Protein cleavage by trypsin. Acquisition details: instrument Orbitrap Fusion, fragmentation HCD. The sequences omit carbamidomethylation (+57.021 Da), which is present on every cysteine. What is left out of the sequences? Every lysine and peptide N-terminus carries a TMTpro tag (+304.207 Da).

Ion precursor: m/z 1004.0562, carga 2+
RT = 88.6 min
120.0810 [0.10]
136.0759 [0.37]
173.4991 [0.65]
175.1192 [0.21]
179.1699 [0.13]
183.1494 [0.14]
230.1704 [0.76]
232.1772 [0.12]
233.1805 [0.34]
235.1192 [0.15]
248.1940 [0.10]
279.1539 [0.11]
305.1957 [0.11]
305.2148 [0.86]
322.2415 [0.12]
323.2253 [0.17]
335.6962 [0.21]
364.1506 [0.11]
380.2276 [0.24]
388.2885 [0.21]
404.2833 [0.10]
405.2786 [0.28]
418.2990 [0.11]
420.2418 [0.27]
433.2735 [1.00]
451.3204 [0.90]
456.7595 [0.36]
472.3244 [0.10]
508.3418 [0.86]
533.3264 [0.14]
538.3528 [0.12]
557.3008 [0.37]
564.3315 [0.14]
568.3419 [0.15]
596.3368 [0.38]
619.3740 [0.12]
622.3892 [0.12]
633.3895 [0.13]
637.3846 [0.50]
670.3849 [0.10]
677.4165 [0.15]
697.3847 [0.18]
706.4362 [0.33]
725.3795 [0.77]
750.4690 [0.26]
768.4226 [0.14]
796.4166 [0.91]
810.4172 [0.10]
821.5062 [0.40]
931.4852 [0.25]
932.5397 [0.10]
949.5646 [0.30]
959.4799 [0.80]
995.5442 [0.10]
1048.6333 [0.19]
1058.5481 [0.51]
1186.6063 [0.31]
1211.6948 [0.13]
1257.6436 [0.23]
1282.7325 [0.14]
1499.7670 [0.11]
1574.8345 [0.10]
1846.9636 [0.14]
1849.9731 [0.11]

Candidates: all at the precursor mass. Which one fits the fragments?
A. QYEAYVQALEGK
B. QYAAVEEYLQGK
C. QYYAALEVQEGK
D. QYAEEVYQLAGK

Option A, QYEAYVQALEGK. Matched b and y ions stand at 19 for A, 6 for B, 7 for C and 8 for D.

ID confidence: confident
Fragment ions:
451.32,y(1) +K
508.34,y(2) +G
637.38,y(3) +E
750.47,y(4) +L
821.51,y(5) +A
949.56,y(6) +Q
1048.63,y(7) +V
1211.69,y(8) +Y
1282.73,y(9) +A
1574.83,y(11) +YE
433.27,b(1) +Q
596.34,b(2) +Y
725.38,b(3) +E
796.42,b(4) +A
959.48,b(5) +Y
1058.55,b(6) +V
1186.61,b(7) +Q
1257.64,b(8) +A
1499.77,b(10) +LE
619.37,y(3)-H2O
932.54,y(6)-NH3
405.28,a(1)
568.34,a(2)
697.38,a(3)
768.42,a(4)
931.49,a(5)
995.54,parent-NH3++
364.15,internal YEA
136.08,imm(Y)
305.21,tag ion